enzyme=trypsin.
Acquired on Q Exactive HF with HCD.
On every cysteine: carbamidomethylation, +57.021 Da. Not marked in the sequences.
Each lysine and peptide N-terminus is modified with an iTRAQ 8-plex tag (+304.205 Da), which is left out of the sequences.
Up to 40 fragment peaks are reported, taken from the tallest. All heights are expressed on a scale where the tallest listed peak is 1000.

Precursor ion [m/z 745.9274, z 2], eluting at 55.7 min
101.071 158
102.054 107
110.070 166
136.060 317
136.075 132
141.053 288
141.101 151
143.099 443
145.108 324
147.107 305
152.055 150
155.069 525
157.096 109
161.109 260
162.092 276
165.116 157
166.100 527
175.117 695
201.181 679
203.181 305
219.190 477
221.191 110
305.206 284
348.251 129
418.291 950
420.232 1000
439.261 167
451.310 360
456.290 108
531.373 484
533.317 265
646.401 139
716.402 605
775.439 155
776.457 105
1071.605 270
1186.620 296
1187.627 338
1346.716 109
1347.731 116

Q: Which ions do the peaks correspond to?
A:
imm. E 102.054
imm. Y 136.075
y1 175.117
b1 420.232
y4-NH3 439.261
y4 456.290
b2 533.317
b3 646.401
y6 716.402
b4 775.439
y9 1071.605

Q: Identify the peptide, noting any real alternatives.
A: DLLEPYPALR
How sure: confident

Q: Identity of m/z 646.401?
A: m/z 646.401 is b3: the first 3 residues (DLL), charge 1+.

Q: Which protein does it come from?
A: Glutathione S-transferase S1 (GstS1, P41043), residues 216 to 225.